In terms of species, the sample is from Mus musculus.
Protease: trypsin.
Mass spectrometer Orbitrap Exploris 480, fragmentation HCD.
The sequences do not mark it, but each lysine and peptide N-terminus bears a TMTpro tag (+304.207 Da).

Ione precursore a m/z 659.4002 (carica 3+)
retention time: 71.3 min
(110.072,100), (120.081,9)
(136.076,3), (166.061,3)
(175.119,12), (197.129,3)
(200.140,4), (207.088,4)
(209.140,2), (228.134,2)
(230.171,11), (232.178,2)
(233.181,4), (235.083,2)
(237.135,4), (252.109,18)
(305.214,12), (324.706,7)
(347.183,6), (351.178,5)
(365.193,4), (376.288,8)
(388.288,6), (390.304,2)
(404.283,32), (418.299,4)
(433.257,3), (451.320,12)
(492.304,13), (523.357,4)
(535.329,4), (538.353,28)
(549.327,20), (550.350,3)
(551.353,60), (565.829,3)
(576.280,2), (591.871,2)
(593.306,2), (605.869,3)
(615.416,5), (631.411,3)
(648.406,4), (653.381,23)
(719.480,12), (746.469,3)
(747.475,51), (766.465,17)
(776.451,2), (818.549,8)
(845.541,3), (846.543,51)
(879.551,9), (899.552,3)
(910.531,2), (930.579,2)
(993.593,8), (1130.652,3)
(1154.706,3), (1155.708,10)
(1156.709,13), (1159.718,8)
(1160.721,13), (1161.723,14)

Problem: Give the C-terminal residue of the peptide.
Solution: Lysine, symbol K.

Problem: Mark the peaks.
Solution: y1 (451.32); y2 (538.35); y3 (653.38); y4 (766.47); y5 (879.55); y6 (993.59); y7 (1130.65); y7^2 (565.83); b1 (404.28); b2 (551.35); b3 (648.41); b4 (747.48); b5 (846.54); b6^2 (492.30); b7^2 (549.33); b8^2 (605.87); a1 (376.29); a2 (523.36); a4 (719.48); a5 (818.55); int PV (197.13); int NL-CO (200.14); int VH-CO (209.14); int NL (228.13); int VH (237.14); int HN (252.11); int VHN (351.18); int HNL (365.19); int PVVH (433.26); Imm-H (110.07); Imm-F (120.08); cleaved tag (305.21)

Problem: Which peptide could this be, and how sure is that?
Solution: VFPVVHNLLDSK (firm)

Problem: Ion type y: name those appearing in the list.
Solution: y1, y2, y3, y4, y5, y6 and y7.